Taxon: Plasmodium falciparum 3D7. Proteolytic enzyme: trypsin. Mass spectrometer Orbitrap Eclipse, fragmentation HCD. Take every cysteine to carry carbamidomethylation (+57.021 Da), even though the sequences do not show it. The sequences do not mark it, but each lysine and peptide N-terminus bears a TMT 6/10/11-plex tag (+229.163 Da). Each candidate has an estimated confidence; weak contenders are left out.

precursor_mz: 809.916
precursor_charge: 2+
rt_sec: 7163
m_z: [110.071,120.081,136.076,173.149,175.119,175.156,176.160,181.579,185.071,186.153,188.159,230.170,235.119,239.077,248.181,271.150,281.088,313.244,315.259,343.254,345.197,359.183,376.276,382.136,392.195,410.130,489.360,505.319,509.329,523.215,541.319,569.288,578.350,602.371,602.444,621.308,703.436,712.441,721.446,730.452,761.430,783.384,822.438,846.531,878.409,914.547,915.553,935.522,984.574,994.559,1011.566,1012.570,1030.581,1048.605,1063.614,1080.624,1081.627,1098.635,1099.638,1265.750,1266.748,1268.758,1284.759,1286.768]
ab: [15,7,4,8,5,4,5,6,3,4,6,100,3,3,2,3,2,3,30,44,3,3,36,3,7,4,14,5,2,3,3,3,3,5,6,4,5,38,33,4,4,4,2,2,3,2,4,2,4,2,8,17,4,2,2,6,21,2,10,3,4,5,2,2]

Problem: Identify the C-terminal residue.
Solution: Lysine (K).

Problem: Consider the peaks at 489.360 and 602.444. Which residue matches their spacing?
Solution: The residue mass of leucine or isoleucine (L/I) is 113.084, which matches the gap of 113.084.

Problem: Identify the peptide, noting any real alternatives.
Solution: {"LPS(ph)S(ph)NELIK": "secure, 99%"}

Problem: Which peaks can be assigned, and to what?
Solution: tag ion = 230.170; a1 = 315.259; b1 = 343.254; y1 = 376.276; y2 = 489.360; b3-H3PO4 = 509.329; y3 = 602.444; y6-H3PO4 = 914.547

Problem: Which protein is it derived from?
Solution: Uncharacterized protein (PF3D7_0714200, Q8IBV5), residues 507 to 515.

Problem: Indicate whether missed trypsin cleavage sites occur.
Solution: Zero missed sites.

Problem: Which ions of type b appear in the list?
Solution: b1.